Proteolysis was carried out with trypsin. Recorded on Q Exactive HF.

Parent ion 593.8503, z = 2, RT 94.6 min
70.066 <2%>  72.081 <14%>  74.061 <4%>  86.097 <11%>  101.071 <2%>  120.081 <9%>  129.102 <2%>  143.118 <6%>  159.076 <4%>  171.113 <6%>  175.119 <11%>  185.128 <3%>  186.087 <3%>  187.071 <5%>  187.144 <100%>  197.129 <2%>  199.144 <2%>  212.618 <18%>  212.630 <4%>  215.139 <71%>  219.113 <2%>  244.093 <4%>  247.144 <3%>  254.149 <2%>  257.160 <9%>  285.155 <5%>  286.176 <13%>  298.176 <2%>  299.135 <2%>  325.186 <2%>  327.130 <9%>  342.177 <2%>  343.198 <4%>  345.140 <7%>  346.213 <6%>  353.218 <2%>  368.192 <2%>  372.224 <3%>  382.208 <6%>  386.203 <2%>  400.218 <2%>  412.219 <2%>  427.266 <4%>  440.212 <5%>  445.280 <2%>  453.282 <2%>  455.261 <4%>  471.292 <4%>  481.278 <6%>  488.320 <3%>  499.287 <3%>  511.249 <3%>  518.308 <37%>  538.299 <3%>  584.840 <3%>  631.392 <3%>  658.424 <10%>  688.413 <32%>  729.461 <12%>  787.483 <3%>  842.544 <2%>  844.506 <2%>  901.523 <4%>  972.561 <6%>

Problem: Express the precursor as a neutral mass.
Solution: 1185.686 Da, from (m/z − 1.00728) × 2.

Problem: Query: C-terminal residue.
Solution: R, arginine.

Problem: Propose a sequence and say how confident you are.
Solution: TLAGGVGIPFVR
Confidence in the match: 0.99

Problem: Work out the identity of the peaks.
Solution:
- 70.066: P immonium
- 72.081: V immonium
- 74.061: a1
- 86.097: L/I immonium
- 120.081: F immonium
- 143.118: int. GI-CO
- 171.113: int. GI
- 175.119: y1
- 185.128: int. LA
- 186.087: int. AGG
- 187.144: a2
- 197.129: b2-H2O
- 215.139: b2
- 247.144: int. FV
- 257.160: y2-NH3
- 285.155: int. AGGV
- 286.176: b3
- 325.186: b4-H2O
- 343.198: b4
- 372.224: a5
- 382.208: b5-H2O
- 400.218: b5
- 471.292: a6
- 481.278: b6-H2O
- 499.287: b6
- 518.308: y4
- 538.299: b7-H2O
- 584.840: prec-H2O++
- 631.392: y5
- 688.413: y6
- 787.483: y7
- 844.506: y8
- 901.523: y9
- 972.561: y10